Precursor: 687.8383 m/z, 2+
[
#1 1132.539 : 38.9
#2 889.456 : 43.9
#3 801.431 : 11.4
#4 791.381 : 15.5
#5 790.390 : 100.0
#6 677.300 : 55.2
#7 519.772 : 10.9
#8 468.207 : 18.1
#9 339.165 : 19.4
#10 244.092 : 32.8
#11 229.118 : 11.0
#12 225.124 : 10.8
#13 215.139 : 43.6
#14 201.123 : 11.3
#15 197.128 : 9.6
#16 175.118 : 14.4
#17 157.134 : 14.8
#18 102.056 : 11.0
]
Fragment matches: y1 at 175.118, y5 at 677.300, y6 at 790.390, y7 at 889.456, y9 at 1132.539, b2-18 at 225.124, b3-18 at 339.165, b4-18 at 468.207, a1 at 102.056, a2 at 215.139, int EV-28 at 201.123, int EV at 229.118, int NE at 244.092
Top hit: ELNEVINQMER
Confidence in the match: 99%
Alternative assignments: n/a
Modifications: none
Chemical formula: C56H95N17O21S
Share of listed intensity explained: 87%
Bond coverage: 5 of 10
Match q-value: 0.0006

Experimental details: Material from Saccharomyces cerevisiae was analysed. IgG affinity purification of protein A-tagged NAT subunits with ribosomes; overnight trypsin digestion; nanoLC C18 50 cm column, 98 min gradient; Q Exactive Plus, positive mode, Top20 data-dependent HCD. Sample details: strain: BY4741; material: cells; genotype: MAK3-protein A tagged; treatment: bait Mak3p (NatC); extract: IgG affinity purification of translating ribosomes (sel-TRAP). Peptides were produced with trypsin as the protease. Fragment ions were generated by HCD.